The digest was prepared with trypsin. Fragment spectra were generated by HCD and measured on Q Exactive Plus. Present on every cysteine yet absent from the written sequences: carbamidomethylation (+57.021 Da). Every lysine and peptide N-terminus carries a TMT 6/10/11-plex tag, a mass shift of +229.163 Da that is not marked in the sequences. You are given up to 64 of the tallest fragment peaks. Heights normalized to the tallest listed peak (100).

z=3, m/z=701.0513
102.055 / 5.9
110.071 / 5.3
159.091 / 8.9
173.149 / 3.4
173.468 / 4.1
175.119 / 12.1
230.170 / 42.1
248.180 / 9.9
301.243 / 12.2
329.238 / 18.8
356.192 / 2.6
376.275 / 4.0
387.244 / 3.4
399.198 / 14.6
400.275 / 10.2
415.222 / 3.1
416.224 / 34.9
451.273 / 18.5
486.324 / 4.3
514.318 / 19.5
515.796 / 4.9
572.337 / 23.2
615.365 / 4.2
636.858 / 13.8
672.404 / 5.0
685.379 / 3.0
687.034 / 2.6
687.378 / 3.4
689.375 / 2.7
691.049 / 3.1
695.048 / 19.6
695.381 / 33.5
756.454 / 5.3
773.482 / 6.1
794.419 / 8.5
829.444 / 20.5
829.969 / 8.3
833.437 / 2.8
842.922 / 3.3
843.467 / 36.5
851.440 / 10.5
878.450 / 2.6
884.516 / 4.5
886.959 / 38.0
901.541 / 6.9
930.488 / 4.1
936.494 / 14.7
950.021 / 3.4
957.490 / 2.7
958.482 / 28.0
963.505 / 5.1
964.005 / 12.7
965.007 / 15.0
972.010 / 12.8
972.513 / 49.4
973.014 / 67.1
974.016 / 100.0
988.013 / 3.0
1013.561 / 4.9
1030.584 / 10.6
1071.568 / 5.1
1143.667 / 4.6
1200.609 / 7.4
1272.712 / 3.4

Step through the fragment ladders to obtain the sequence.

Neutral mass 2100.132 Da (precursor m/z 701.0513, 3+).

y ions in order from the C-terminus, measured from water plus a proton (19.018):
y1 175.119: +156.101 = R
y ion 416.224: +241.105 = a stretch that the mass alone does not identify
y ion 773.482: +357.258 = K(+229.16)
y ion 901.541: +128.059 = Q
y ion 1030.584: +129.043 = E
y ion 1143.667: +113.083 = L/I
y ion 1272.712: +129.045 = E
Going from the last y ion to the whole peptide (MH+): 828.43 = a stretch that the mass alone does not identify

In the b series, reading runs from the N-terminus and begins at a proton (1.007):
b1 329.238: +328.231 = V with the terminal +229.16
b2 400.275: +71.037 = A
b3 514.318: +114.043 = N
b5 829.444: +315.126 = a gap that could be E + W
b6 958.482: +129.038 = E
b7 1071.568: +113.086 = L/I
b8 1200.609: +129.041 = E

Sequence with mass gaps: VAN{315.126}ELEQK{241.105}R. I and L are not distinguished.

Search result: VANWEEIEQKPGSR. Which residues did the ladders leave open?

- WE: calculated 315.122, observed 315.126
- PGS: calculated 241.106, observed 241.105
Its calculated mass is 2100.137 Da, and the precursor gives 2100.132.

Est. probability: 0.99
Annotated peaks:
102.055  imm E
159.091  imm W
175.119  y1
230.170  intact tag
301.243  a1
329.238  b1
387.244  y5^2+
399.198  y4-NH3
400.275  b2
416.224  y4
451.273  y6^2+
486.324  a3
514.318  b3
515.796  y7^2+
572.337  y8^2+
615.365  int EQK
636.858  y9^2+
695.048  p-H2O^3+
695.381  p-NH3^3+
756.454  y5-NH3
773.482  y5
794.419  y11^2+
829.444  b5
842.922  y12-NH3^2+
843.467  b10^2+
851.440  y12^2+
878.450  y13-NH3^2+
884.516  y6-NH3
886.959  y13^2+
901.541  y6
930.488  a6
958.482  b6
1013.561  y7-NH3
1030.584  y7
1071.568  b7
1143.667  y8
1200.609  b8
1272.712  y9